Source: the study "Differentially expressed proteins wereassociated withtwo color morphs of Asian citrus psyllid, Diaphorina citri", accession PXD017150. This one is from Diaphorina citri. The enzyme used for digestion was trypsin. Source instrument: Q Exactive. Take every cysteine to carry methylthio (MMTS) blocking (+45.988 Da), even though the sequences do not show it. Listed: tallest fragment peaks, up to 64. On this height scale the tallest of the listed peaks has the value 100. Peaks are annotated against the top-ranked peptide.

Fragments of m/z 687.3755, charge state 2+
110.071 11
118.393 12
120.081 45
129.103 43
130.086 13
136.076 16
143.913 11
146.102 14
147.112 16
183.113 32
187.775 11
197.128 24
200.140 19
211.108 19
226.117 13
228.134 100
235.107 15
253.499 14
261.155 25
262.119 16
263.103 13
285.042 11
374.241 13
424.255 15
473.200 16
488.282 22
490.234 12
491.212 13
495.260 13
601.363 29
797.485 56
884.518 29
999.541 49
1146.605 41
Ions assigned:
- y1 +K, 147.11
- y2 +N, 261.16
- y3 +L, 374.24
- y4 +N, 488.28
- y5 +L, 601.36
- y7 +PV, 797.49
- y8 +S, 884.52
- y9 +D, 999.54
- y10 +F, 1146.61
- b2 +LN, 228.13
- b4 +FD, 490.23
- y1-H2O, 129.10
- y1-NH3, 130.09
- b2-NH3, 211.11
- b4-NH3, 473.20
- a2, 200.14
- internal-PV, 197.13
- internal-FD-CO, 235.11
- internal-NF, 262.12
- internal-FD, 263.10
- internal-PVLN, 424.26
- immonium F, 120.08
Putative peptide: LNFDSPVLNLNK
Reliability: near certain
Formula: C62H100N16O19 | Matched intensity: 79% | Bond coverage: 9 of 11 | Protein: LOW QUALITY PROTEIN: apolipophorins-like (LOC103505251, A0A3Q0IJI9) | Location: 1674-1685 | Order not fixed by the main ion series: L1-N2, P6-V7